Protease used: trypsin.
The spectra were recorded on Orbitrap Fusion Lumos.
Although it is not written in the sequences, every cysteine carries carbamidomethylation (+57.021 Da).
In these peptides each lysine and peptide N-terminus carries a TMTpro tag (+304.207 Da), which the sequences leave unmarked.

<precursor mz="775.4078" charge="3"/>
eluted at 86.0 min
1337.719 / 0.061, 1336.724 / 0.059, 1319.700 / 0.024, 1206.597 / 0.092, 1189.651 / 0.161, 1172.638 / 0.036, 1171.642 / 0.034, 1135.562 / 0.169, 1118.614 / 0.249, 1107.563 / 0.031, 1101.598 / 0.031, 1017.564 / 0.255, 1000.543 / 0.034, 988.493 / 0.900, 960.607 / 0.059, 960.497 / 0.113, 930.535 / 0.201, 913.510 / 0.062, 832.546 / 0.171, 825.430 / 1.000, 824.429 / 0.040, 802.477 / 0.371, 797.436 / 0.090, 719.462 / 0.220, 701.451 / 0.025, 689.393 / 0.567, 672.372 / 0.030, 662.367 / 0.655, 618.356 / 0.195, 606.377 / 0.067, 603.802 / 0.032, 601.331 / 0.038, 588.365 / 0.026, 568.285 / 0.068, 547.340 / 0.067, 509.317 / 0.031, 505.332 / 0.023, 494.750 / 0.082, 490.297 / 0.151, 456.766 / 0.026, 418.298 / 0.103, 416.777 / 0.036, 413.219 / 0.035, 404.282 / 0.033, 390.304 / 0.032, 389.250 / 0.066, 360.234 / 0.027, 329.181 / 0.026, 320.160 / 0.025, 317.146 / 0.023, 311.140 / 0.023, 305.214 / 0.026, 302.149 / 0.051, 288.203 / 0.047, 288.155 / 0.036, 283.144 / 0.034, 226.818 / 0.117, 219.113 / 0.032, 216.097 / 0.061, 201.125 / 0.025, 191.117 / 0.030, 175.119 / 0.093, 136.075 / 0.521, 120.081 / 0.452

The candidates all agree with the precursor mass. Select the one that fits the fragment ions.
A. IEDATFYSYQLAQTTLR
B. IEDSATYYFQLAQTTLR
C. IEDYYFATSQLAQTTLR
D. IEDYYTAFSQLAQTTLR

IEDYYFATSQLAQTTLR, choice C.

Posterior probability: 0.99
Ions assigned:
* 120.08 = immonium F
* 136.08 = immonium Y
* 175.12 = y1
* 191.12 = internal FA-CO
* 216.10 = internal SQ
* 219.11 = internal FA
* 283.14 = internal YF-CO
* 288.20 = y2
* 302.15 = internal FAT-H2O
* 305.21 = intact tag
* 311.14 = internal YF
* 317.15 = internal TSQ
* 320.16 = internal FAT
* 329.18 = internal SQL
* 389.25 = y3
* 390.30 = a1
* 418.30 = b1
* 456.77 = y8-H2O++
* 490.30 = y4
* 547.34 = b2
* 601.33 = y5-NH3
* 618.36 = y5
* 662.37 = b3
* 672.37 = y6-NH3
* 689.39 = y6
* 797.44 = a4
* 802.48 = y7
* 825.43 = b4
* 913.51 = y8-NH3
* 930.54 = y8
* 960.50 = a5
* 988.49 = b5
* 1000.54 = y9-NH3
* 1017.56 = y9
* 1101.60 = y10-NH3
* 1107.56 = a6
* 1118.61 = y10
* 1135.56 = b6
* 1171.64 = y11-H2O
* 1172.64 = y11-H2O iso1
* 1189.65 = y11
* 1206.60 = b7
* 1319.70 = y12-NH3
* 1336.72 = y12
* 1337.72 = y12 iso1